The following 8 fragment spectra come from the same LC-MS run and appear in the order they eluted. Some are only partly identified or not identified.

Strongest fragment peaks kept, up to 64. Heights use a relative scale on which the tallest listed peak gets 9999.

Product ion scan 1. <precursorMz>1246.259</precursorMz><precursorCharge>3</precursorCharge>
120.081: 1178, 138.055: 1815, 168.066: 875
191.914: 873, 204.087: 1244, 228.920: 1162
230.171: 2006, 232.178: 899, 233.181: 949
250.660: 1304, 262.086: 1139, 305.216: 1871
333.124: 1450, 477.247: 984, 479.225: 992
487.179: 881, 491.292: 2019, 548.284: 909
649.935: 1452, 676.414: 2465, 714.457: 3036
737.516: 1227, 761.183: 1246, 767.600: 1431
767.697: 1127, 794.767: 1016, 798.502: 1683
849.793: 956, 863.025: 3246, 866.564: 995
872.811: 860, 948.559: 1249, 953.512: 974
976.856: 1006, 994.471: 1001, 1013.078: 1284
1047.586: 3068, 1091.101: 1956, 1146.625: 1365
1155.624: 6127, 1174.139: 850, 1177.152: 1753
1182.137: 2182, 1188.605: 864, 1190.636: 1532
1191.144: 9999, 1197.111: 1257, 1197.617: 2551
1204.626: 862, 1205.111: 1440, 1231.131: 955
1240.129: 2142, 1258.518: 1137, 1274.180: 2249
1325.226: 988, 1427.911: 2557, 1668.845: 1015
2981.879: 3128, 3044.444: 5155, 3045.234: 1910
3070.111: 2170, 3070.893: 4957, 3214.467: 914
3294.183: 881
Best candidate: [TMTpro]-K[TMTpro]EK[TMTpro]EPAEGNES[Phospho]SEAPS[Phospho]PVNAM[Oxidation]NSFV
Estimated confidence: 85%
Runners-up: [TMTpro]-K[TMTpro]EK[TMTpro]EPAEGNESS[Phospho]EAPS[Phospho]PVNAM[Oxidation]NSFV, probability 10%
Localization is not certain.
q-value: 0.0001; Species: Mus musculus
Assignments, taking the likeliest candidate:
  994.471 y9
  1258.518 y11
  737.516 b1
  866.564 b2
  649.935 b3++
  1427.911 b4
  714.457 b4++
  798.502 b6++
  863.025 b7++
  948.559 b9++
  1013.078 b10++
  1204.626 b13++
  1240.129 b14++
  1047.586 b11-H3PO4++
  1091.101 b12-H3PO4++
  1155.624 b13-H3PO4++
  1191.144 b14-H3PO4++
  1231.131 b14-H2O++
  333.124 internal NAM[Oxidation]
  120.081 imm. F
  305.216 whole tag

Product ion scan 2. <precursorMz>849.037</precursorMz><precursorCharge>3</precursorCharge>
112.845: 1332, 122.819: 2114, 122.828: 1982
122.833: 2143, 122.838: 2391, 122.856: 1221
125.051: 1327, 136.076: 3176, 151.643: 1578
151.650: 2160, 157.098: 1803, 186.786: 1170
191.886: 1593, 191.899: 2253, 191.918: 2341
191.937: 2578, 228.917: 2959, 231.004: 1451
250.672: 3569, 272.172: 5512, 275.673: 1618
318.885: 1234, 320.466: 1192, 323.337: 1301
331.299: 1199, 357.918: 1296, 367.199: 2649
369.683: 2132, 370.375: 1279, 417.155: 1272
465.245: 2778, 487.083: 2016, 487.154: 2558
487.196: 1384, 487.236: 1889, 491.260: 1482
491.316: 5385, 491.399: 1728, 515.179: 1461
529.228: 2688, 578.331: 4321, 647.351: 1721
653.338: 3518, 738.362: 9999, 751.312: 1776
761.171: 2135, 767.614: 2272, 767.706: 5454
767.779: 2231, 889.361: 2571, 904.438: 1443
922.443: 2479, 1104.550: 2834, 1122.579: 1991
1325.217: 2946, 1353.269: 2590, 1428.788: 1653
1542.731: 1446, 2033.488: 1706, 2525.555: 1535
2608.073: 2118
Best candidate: [TMTpro]-C[Carbamidomethyl]IC[Carbamidomethyl]PSLSYSPASS[Phospho]PQSS[Phospho]PR
Estimated confidence: 60%
Runners-up: [TMTpro]-C[Carbamidomethyl]IC[Carbamidomethyl]PSLSYS[Phospho]PASSPQSS[Phospho]PR, probability 10%; [TMTpro]-C[Carbamidomethyl]IC[Carbamidomethyl]PSLSYSPAS[Phospho]SPQSS[Phospho]PR, probability 5%; [TMTpro]-C[Carbamidomethyl]IC[Carbamidomethyl]PSLSYSPASS[Phospho]PQS[Phospho]SPR, probability 5%; other, probability 20%
Localization is not certain.
Species: Mus musculus
Assignments, taking the likeliest candidate:
  272.172 y2
  751.312 y6
  465.245 b1
  578.331 b2
  738.362 b3
  922.443 b5
  653.338 y6-H3PO4
  904.438 b5-H2O
  1104.550 b7-H2O
  136.076 imm. Y

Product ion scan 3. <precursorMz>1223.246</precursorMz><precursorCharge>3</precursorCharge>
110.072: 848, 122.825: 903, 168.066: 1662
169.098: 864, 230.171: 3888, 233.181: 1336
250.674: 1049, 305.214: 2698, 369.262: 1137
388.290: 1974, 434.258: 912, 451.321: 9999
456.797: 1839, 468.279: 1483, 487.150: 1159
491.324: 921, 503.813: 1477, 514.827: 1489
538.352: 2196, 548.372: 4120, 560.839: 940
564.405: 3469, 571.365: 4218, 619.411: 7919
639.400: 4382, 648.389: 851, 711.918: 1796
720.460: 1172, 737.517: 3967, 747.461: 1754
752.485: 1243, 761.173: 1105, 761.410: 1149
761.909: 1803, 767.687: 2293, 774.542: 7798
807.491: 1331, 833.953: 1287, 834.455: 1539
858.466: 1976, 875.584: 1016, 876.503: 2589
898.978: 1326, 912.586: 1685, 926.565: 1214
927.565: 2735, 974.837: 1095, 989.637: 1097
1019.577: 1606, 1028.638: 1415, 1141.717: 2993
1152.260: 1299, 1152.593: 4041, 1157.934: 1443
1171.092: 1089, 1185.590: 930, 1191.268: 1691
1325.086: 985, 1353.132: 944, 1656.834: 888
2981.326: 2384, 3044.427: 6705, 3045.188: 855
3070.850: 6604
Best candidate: [TMTpro]-YQK[TMTpro]LPS[Phospho]DEDESGTEES[Phospho]DNTPLLK[TMTpro]
Estimated confidence: 60%
Runners-up: [TMTpro]-YQK[TMTpro]LPS[Phospho]DEDES[Phospho]GTEESDNTPLLK[TMTpro], probability 15%; [TMTpro]-YQK[TMTpro]LPS[Phospho]DEDESGT[Phospho]EESDNTPLLK[TMTpro], probability 10%
Localization is not certain.
Assignments, taking the likeliest candidate:
  451.321 y1
  564.405 y2
  774.542 y4
  875.584 y5
  989.637 y6
  468.279 b1
  1028.638 b3
  514.827 b3++
  1141.717 b4
  571.365 b4++
  711.918 b7-H3PO4++
  833.953 b9-H3PO4++
  305.214 whole tag
  834.455 b9-H3PO4++ 13C

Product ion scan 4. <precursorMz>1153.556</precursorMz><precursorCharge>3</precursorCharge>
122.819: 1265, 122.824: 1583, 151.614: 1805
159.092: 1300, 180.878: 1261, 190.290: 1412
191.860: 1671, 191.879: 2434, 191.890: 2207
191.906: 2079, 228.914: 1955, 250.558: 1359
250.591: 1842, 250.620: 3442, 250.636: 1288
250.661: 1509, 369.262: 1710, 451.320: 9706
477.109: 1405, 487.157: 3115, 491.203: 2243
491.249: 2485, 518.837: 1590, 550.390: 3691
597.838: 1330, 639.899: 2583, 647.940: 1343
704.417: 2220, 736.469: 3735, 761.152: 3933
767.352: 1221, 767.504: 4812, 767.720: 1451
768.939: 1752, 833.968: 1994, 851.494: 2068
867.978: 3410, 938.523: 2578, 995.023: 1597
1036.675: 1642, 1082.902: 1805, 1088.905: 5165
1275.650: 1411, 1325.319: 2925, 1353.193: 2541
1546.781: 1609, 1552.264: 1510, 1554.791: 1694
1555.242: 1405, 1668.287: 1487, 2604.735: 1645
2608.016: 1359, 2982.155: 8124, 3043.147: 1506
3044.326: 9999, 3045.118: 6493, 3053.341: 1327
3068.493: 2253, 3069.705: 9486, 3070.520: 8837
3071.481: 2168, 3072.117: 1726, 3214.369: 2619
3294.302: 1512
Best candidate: [TMTpro]-K[TMTpro]VAELEEEQS[Phospho]QGS[Phospho]SSYSDWVK[TMTpro]
Estimated confidence: 70%
Runners-up: other, probability 30%
Assignments:
  451.320 y1
  550.390 y2
  736.469 y3
  851.494 y4
  938.523 y5
  1275.650 y8
  369.262 b1++
  1036.675 b4
  518.837 b4++
  639.899 b6++
  704.417 b7++
  768.939 b8++
  159.092 imm. W

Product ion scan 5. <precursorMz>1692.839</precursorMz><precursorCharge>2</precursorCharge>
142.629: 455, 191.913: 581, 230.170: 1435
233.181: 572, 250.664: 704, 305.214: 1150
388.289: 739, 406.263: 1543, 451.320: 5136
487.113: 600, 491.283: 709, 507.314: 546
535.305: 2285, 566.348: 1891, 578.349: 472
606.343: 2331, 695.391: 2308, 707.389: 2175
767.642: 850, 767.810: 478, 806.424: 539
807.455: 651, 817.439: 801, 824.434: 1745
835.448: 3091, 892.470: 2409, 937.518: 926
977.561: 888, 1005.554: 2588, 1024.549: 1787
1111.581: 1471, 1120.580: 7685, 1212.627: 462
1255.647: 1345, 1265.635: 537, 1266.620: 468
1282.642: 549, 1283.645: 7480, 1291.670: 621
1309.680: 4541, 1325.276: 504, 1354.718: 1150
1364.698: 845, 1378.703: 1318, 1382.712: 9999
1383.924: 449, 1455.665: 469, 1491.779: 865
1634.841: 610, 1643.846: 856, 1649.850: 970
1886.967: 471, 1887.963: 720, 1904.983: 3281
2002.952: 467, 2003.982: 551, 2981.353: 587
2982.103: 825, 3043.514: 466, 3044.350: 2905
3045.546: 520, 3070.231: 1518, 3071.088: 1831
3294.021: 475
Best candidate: [TMTpro]-TEATQGLDYVPSAGTIS[Phospho]PTSSLEEDK[TMTpro]
Estimated confidence: 99%
Runners-up: n/a
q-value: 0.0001; Species: Mus musculus
Assignments:
  451.320 y1
  566.348 y2
  695.391 y3
  824.434 y4
  937.518 y5
  1024.549 y6
  1111.581 y7
  1212.627 y8
  1309.680 y9
  2002.952 y16
  406.263 b1
  535.305 b2
  606.343 b3
  707.389 b4
  835.448 b5
  892.470 b6
  1005.554 b7
  1120.580 b8
  1283.645 b9
  1382.712 b10
  806.424 y4-H2O
  1291.670 y9-H2O
  1378.703 y10-H3PO4
  1491.779 y11-H3PO4
  1649.850 y13-H3PO4
  1904.983 y16-H3PO4
  817.439 b5-H2O
  1265.635 b9-H2O
  1266.620 b9-NH3
  1364.698 b10-H2O
  507.314 a2
  578.349 a3
  807.455 a5
  977.561 a7
  1255.647 a9
  1354.718 a10
  1643.846 precursor-H3PO4++
  305.214 whole tag

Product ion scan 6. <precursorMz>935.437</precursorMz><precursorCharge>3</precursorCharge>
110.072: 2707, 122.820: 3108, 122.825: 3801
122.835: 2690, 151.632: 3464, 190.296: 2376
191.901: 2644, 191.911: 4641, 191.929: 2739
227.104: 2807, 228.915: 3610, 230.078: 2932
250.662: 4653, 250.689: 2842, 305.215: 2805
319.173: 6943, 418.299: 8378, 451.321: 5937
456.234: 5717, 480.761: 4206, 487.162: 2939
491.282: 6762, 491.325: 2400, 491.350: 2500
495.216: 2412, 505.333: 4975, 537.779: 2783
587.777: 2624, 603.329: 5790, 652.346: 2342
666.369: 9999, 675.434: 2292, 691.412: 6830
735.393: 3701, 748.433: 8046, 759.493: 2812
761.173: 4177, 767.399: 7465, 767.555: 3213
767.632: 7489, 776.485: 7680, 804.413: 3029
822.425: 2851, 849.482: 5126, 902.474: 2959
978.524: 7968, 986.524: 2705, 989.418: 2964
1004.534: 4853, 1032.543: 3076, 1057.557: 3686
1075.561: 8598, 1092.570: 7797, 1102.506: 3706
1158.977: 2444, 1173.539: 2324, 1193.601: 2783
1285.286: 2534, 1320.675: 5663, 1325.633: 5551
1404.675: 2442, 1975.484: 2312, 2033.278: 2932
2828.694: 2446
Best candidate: [TMTpro]-LSWGTENLDNVALS[Phospho]SS[Phospho]PIHSGR
Estimated confidence: 90%
Runners-up: [TMTpro]-LSWGTENLDNVALSS[Phospho]S[Phospho]PIHSGR, probability 5%
Localization is not certain.
Species: Mus musculus
Assignments, taking the likeliest candidate:
  319.173 y3
  456.234 y4
  666.369 y6
  418.299 b1
  505.333 b2
  691.412 b3
  748.433 b4
  849.482 b5
  978.524 b6
  1092.570 b7
  1320.675 b9
  735.393 y7-H3PO4
  822.425 y8-H3PO4
  989.418 y9-H3PO4
  495.216 y9-H3PO4++
  1102.506 y10-H3PO4
  1173.539 y11-H3PO4
  110.072 imm. H
  305.215 whole tag

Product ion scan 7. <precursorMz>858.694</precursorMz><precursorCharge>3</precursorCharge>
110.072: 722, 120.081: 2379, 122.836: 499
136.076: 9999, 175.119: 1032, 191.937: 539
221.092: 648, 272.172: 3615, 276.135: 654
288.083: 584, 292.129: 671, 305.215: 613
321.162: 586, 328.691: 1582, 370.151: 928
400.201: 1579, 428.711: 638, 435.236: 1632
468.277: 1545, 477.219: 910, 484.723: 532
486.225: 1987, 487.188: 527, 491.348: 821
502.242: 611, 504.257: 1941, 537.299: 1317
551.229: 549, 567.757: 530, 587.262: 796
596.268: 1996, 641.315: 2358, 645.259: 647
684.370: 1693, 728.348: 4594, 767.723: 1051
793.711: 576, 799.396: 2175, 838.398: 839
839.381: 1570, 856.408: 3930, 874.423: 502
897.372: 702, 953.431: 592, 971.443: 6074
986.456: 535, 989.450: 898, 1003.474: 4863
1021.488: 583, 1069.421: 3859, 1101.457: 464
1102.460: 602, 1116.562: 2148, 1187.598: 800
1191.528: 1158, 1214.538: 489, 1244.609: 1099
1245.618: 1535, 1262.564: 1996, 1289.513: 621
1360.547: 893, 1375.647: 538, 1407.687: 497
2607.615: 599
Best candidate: [TMTpro]-YS[Phospho]FDGDYGALFQSHS[Phospho]YPR
Estimated confidence: 99%
Runners-up: n/a
Species: Mus musculus
Assignments:
  175.119 y1
  272.172 y2
  435.236 y3
  370.151 y5++
  1101.457 y8
  551.229 y8++
  1214.538 y9
  468.277 b1
  897.372 b4
  1069.421 b6
  1289.513 b8
  1360.547 b9
  504.257 y4-H3PO4
  641.315 y5-H3PO4
  321.162 y5-H3PO4++
  728.348 y6-H3PO4
  428.711 y7-H3PO4++
  1003.474 y8-H3PO4
  502.242 y8-H3PO4++
  1116.562 y9-H3PO4
  1187.598 y10-H3PO4
  1244.609 y11-H3PO4
  1407.687 y12-H3PO4
  537.299 b2-H3PO4
  684.370 b3-H3PO4
  799.396 b4-H3PO4
  971.443 b6-H3PO4
  1191.528 b8-H3PO4
  1262.564 b9-H3PO4
  1375.647 b10-H3PO4
  221.092 internal YG
  276.135 internal FQ
  288.083 internal DGD
  292.129 internal YGA
  110.072 imm. H
  120.081 imm. F
  136.076 imm. Y
  305.215 whole tag
  1102.460 y8 13C
  1245.618 y11-H3PO4 13C

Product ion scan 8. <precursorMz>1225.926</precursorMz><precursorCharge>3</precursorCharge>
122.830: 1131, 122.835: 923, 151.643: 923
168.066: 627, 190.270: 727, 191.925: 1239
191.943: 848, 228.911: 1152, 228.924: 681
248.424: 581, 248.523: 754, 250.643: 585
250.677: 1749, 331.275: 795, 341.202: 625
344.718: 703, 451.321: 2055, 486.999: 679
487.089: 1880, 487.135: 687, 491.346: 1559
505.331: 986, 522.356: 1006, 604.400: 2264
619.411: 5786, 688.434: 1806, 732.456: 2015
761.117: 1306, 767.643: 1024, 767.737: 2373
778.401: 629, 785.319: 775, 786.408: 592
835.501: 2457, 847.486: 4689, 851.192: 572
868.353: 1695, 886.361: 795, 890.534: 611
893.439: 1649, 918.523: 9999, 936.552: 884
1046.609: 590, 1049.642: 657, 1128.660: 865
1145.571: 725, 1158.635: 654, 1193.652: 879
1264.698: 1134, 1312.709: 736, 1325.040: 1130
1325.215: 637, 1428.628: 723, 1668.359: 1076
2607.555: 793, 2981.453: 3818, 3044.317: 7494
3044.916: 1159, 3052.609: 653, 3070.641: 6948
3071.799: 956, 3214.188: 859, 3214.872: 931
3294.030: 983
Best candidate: [TMTpro]-SLVQDAPLS[Phospho]DC[Carbamidomethyl]TETIEGLAEQTFS[Phospho]PAK[TMTpro]
Estimated confidence: 75%
Runners-up: [TMTpro]-SLVQDAPLSDC[Carbamidomethyl]TET[Phospho]IEGLAEQTFS[Phospho]PAK[TMTpro], probability 10%; [TMTpro]-SLVQDAPLSDC[Carbamidomethyl]T[Phospho]ETIEGLAEQTFS[Phospho]PAK[TMTpro], probability 10%
Localization is not certain.
Species: Mus musculus
Assignments, taking the likeliest candidate:
  451.321 y1
  522.356 y2
  619.411 y3
  786.408 y4
  505.331 b2
  604.400 b3
  732.456 b4
  847.486 b5
  918.523 b6
  1128.660 b8
  688.434 y4-H3PO4
  344.718 y4-H3PO4++
  835.501 y5-H3PO4
  936.552 y6-H3PO4
  1193.652 y8-H3PO4
  1264.698 y9-H3PO4
  1312.709 b10-H3PO4
  890.534 a6

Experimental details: This sample is of Mus musculus origin. Sample details: material: whole brain; time: postnatal day 21; extract: phosphopeptide immunoaffinity enrichment. The proteins underwent trypsin digestion. Spectra were acquired by HCD fragmentation; the instrument was Orbitrap Fusion.